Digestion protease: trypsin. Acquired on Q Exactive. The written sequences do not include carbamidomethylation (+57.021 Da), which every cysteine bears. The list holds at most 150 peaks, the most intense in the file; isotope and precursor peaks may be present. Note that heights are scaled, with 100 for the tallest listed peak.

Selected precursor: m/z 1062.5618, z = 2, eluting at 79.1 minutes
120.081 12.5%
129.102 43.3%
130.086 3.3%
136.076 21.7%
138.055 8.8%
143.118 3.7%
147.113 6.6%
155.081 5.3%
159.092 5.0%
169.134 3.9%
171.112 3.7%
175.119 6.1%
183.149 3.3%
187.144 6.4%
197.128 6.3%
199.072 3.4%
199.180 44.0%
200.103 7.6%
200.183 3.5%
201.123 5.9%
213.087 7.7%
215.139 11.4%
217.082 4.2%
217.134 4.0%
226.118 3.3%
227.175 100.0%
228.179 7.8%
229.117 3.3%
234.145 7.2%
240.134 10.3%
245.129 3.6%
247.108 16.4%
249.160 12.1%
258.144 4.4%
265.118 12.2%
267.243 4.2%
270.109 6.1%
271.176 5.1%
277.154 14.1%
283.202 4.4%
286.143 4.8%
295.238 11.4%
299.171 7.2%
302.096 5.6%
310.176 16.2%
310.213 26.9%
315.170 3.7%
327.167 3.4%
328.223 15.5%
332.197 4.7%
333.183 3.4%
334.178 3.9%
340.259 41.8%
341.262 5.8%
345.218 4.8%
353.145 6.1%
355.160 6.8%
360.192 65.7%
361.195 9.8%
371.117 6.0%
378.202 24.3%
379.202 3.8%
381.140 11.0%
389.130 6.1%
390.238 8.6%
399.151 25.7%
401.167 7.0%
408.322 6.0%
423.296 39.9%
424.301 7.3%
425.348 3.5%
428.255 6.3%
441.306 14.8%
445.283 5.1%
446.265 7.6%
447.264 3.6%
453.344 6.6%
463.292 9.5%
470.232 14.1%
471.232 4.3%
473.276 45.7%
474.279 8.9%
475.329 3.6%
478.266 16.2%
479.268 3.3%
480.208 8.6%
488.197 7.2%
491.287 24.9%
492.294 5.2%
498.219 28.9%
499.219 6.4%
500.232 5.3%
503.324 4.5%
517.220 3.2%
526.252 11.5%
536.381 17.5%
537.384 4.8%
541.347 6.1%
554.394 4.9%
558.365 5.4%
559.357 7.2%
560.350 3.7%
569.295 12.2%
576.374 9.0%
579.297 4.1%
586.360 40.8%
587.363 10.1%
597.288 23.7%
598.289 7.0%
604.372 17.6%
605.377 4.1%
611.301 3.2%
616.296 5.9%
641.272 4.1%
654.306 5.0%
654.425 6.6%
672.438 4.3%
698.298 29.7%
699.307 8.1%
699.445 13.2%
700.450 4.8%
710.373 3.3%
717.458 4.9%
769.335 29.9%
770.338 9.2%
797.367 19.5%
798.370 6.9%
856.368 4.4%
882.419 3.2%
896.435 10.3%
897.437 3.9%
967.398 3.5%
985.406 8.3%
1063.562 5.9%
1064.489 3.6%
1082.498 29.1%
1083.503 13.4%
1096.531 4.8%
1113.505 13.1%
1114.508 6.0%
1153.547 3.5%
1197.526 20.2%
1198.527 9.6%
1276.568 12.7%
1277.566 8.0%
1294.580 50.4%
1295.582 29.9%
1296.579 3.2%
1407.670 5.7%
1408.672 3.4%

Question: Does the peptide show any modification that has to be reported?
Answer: No.

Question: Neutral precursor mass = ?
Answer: The expression (m/z − 1.00728) × 2 evaluates to 2123.109 Da.

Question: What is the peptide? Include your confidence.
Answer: LLIYTILPDGEVVGDSEKY [very strong, 99%]

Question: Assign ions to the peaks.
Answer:
imm Y	136.08
a2	199.18
a2 iso1	200.18
b2	227.18
b2 iso1	228.18
internal-PDG	270.11
internal-DGE	302.10
y2	310.18
internal-TIL-H2O	310.21
internal-TIL	328.22
b3	340.26
b3 iso1	341.26
internal-IYT-H2O	360.19
internal-IYT-H2O iso1	361.20
internal-IYT	378.20
internal-IYT iso1	379.20
internal-GDSE	389.13
internal-LIY	390.24
internal-PDGE	399.15
internal-DGEV	401.17
a4	475.33
internal-LIYT	491.29
internal-LIYT iso1	492.29
internal-PDGEV	498.22
internal-PDGEV iso1	499.22
b4	503.32
y4	526.25
a5	576.37
b5-H2O	586.36
b5-H2O iso1	587.36
internal-PDGEVV	597.29
internal-PDGEVV iso1	598.29
b5	604.37
b5 iso1	605.38
y5	641.27
y6	698.30
y6 iso1	699.31
b6-H2O	699.45
b6-H2O iso1	700.45
b6	717.46
y7	797.37
y7 iso1	798.37
y8	896.44
y8 iso1	897.44
y10-H2O	1064.49
y10	1082.50
y10 iso1	1083.50
y11	1197.53
y11 iso1	1198.53
y12-H2O	1276.57
y12-H2O iso1	1277.57
y12	1294.58
y12 iso1	1295.58
y12 iso2	1296.58
y13	1407.67
y13 iso1	1408.67

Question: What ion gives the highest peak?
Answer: The peak at m/z 227.175 is b2: the first 2 residues (LL), charge 1+.